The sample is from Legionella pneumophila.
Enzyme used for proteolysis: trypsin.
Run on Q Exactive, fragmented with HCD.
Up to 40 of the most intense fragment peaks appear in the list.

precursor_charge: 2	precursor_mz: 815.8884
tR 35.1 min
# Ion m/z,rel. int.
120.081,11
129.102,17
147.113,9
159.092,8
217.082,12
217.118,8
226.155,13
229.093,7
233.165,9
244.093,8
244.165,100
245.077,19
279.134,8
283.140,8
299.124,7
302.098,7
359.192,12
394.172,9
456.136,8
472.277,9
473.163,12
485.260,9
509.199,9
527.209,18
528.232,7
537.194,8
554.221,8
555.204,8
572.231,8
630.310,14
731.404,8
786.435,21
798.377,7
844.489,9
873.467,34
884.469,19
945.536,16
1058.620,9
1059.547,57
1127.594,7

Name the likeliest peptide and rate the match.
DEGNGVWSGGSILDPK
ID confidence: 99%
Runners-up: nothing close

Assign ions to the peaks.
129.102 is y1-H2O, 147.113 is y1, 159.092 is imm W, 217.082 is a2, 226.155 is y2-H2O, 229.093 is GNG internal, 244.165 is y2, 245.077 is b2, 302.098 is b3, 359.192 is y3, 456.136 is b5-NH3, 472.277 is y4, 473.163 is b5, 554.221 is b6-H2O, 555.204 is b6-NH3, 572.231 is b6, 786.435 is y8, 873.467 is y9, 1059.547 is y10

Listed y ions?
y1, y2, y3, y4, y8, y9 and y10.

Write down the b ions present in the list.
b2, b3, b5 and b6.

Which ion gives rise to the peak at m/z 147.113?
mz=147.113; ion=y1; description=the last residue (K), charge 1+

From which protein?
DUF2147 domain-containing protein (JBJ86_09420, A0A129G507), residues 94 to 109; the same sequence is also encoded elsewhere (other genes: 1).